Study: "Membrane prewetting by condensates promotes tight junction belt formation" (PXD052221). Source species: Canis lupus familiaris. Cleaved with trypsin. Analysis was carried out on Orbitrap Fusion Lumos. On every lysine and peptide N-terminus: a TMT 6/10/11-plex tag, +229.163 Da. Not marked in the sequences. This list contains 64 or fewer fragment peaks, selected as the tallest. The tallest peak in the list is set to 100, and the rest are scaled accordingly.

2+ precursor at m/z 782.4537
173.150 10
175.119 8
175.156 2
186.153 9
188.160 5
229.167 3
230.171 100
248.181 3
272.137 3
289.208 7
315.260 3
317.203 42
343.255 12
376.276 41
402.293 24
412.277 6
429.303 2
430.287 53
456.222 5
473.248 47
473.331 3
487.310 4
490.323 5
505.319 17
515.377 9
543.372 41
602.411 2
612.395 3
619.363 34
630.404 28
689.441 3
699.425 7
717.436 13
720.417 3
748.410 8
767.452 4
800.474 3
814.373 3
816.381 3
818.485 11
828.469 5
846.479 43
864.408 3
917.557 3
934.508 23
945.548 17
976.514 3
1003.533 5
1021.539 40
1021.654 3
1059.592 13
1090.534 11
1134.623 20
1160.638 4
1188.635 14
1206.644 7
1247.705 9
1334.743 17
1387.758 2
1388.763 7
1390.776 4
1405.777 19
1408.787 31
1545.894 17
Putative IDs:
- SLLSSEVNEK (high, 99%)
Chemical formula: C62[13C]8H120N14[15N]2O23 | Error: +0.5 ppm | Explained intensity: 71% | Backbone bonds with an ion: 9 of 9 | Neutral mass: 1562.893 Da
Annotated peaks:
173.150 10 ?
175.119 8 ?
175.156 2 ?
186.153 9 ?
188.160 5 ?
229.167 3 ?
230.171 100 whole tag
248.181 3 ?
272.137 3 ?
289.208 7 a_1
315.260 3 ?
317.203 42 b_1
343.255 12 ?
376.276 41 y_1
402.293 24 a_2
412.277 6 b_2-H2O
429.303 2 ?
430.287 53 b_2
456.222 5 ?
473.248 47 ?
473.331 3 ?
487.310 4 y_2-H2O
490.323 5 ?
505.319 17 y_2
515.377 9 a_3
543.372 41 b_3
602.411 2 a_4
612.395 3 b_4-H2O
619.363 34 y_3
630.404 28 b_4
689.441 3 a_5
699.425 7 b_5-H2O
717.436 13 b_5
720.417 3 ?
748.410 8 ?
767.452 4 ?
800.474 3 ?
814.373 3 ?
816.381 3 ?
818.485 11 a_6
828.469 5 b_6-H2O
846.479 43 b_6
864.408 3 ?
917.557 3 a_7
934.508 23 y_6
945.548 17 b_7
976.514 3 ?
1003.533 5 y_7-H2O
1021.539 40 y_7
1021.654 3 ?
1059.592 13 b_8
1090.534 11 ?
1134.623 20 y_8
1160.638 4 a_9
1188.635 14 b_9
1206.644 7 ?
1247.705 9 y_9
1334.743 17 ?
1387.758 2 ?
1388.763 7 ?
1390.776 4 ?
1405.777 19 ?
1408.787 31 ?
1545.894 17 ?